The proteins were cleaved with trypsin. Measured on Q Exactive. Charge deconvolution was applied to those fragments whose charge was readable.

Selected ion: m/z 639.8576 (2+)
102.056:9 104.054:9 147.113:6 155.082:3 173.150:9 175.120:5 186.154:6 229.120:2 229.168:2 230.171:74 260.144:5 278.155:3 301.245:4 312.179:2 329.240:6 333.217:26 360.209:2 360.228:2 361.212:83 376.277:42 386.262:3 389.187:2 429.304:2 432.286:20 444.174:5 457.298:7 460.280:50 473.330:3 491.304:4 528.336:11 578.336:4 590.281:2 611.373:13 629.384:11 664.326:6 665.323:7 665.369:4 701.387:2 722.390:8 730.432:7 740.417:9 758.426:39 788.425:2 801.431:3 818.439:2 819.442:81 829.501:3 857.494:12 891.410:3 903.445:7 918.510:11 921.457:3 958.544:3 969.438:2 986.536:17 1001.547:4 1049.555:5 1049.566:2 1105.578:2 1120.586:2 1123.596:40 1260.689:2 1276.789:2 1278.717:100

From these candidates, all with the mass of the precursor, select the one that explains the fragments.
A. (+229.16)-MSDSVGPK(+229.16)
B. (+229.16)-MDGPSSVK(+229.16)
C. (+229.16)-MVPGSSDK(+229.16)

The answer is C, (+229.16)-MVPGSSDK(+229.16). Count the b and y ions that match: 5 for A, 4 for B and 12 for C.

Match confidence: confident, 99%
Interpreted peaks: {"376.277": "y1 +K(+229.16)", "491.304": "y2 +D", "578.336": "y3 +S", "665.369": "y4 +S", "722.390": "y5 +G", "819.442": "y6 +P", "918.510": "y7 +V", "361.212": "b1 +(+229.16)-M", "460.280": "b2 +V", "701.387": "b5 +PGS", "788.425": "b6 +S", "903.445": "b7 +D", "801.431": "y6-H2O", "333.217": "a1", "432.286": "a2", "1278.717": "precursor", "155.082": "PG internal", "444.174": "PGSSD internal", "104.054": "imm M", "230.171": "tag ion"}